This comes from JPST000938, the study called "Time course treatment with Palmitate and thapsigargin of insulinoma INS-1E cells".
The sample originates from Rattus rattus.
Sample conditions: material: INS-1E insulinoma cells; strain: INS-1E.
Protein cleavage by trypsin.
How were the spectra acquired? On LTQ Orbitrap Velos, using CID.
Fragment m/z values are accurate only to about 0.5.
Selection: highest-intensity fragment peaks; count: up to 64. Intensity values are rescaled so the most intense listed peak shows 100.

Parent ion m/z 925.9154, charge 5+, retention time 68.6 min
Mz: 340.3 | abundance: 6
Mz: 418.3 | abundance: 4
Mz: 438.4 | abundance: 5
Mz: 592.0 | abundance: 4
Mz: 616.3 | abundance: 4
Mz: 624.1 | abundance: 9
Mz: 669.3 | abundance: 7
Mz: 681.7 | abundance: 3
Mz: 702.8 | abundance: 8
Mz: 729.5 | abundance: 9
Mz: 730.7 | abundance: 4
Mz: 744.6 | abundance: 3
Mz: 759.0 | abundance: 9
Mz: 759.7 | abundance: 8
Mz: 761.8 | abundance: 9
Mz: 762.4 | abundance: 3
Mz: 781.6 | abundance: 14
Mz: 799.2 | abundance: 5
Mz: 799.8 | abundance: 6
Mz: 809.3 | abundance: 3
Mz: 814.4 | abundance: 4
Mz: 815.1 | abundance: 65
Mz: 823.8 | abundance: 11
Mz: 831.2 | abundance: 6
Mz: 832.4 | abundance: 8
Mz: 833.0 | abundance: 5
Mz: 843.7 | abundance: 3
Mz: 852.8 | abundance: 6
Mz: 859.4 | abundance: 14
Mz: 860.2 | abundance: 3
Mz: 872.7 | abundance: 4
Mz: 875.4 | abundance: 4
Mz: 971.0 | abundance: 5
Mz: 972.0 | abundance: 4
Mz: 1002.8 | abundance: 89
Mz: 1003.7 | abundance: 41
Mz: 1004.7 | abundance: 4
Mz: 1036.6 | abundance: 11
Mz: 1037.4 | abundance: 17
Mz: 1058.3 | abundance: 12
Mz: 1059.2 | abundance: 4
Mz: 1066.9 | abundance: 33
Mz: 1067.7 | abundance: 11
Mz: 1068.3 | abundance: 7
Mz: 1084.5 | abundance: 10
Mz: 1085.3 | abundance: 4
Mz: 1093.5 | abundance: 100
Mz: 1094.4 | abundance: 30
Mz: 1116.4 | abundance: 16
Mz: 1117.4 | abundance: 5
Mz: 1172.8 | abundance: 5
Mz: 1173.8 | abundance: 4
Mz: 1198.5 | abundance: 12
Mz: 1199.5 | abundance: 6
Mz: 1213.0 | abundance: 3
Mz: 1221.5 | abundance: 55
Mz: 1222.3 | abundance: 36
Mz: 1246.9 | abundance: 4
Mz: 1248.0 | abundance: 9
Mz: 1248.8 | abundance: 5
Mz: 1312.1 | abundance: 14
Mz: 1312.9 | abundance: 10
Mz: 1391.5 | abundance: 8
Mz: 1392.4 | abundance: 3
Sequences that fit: {"(itraq8)-LVQVVQK(itraq8)LEAEPELPLVQPVFVTVDPERDDVAAM(ox)AR": "near certain"}
Modifications: an iTRAQ 8-plex tag on the N-terminus, an iTRAQ 8-plex tag on K7 and oxidation on M34 | Elemental formula: C193[13C]14H342N52[15N]2O62S | Precursor mass error: +0.1 ppm | Residues the ladder does not order: V2-V5, Q6-K7, E11-E13, P19-V22, T23-D25, P26-R36
Explained peaks: 624.1 is y11^2+ | 781.6 is y14^2+ +TVD | 1002.8 is y18^2+ | 1066.9 is y19^2+ +Q | 1116.4 is y20^2+ +V | 1172.8 is y21^2+ +L | 1221.5 is y22^2+ +P | 1037.4 is y28^3+ | 418.3 is b1 +(itraq8)-L | 843.7 is b5 | 702.8 is b7^2+ +QK(itraq8) | 759.0 is b8^2+ +L | 823.8 is b9^2+ +E | 859.4 is b10^2+ +A | 1036.6 is b13^2+ +EPE | 1093.5 is b14^2+ +L | 1198.5 is b16^2+ +PL | 1248.0 is b17^2+ +V | 1312.1 is b18^2+ +Q | 616.3 is y6-H2O